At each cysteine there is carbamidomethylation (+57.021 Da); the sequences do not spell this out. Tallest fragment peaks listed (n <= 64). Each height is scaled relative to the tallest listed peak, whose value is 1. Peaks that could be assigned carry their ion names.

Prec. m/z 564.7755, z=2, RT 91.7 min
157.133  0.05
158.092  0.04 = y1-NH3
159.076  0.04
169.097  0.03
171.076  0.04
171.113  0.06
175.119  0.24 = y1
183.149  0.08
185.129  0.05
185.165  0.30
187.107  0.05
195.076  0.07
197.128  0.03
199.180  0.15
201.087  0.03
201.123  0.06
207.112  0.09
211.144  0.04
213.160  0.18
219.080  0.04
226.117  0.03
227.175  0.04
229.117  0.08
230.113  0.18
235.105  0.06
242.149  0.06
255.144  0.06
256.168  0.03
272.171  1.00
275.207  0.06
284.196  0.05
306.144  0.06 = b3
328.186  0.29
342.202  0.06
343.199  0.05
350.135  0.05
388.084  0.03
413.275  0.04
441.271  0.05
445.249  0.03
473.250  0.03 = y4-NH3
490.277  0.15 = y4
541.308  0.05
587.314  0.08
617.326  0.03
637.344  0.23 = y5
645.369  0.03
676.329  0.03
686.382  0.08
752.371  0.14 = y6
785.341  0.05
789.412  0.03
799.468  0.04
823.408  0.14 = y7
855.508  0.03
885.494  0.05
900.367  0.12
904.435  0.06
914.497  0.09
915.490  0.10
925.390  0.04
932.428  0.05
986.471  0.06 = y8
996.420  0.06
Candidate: AAYADFPAFR
Conf.: 99%
Not ruled out: nothing close
Modified residues: none; Precursor error: -3.1 ppm; Intensity explained: 19%; Backbone bonds with an ion: 6 of 9; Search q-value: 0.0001
Probable second peptide in the scan: VLDLVLSDPR/2 at m/z 563.83, with 213.160 b2, 272.171 y2, 328.186 b3, 441.271 b4, 587.314 y5, 686.382 y6, 799.468 y7, 914.497 y8

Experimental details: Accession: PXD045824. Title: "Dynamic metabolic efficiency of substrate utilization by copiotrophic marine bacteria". Organisms in this study: Alteromonas macleodii and Ruegeria pomeroyi DSS-3. Sample conditions: strain: DSS-3; material: cells; medium: acetate. The protease here was trypsin. Spectrometer: Orbitrap Fusion.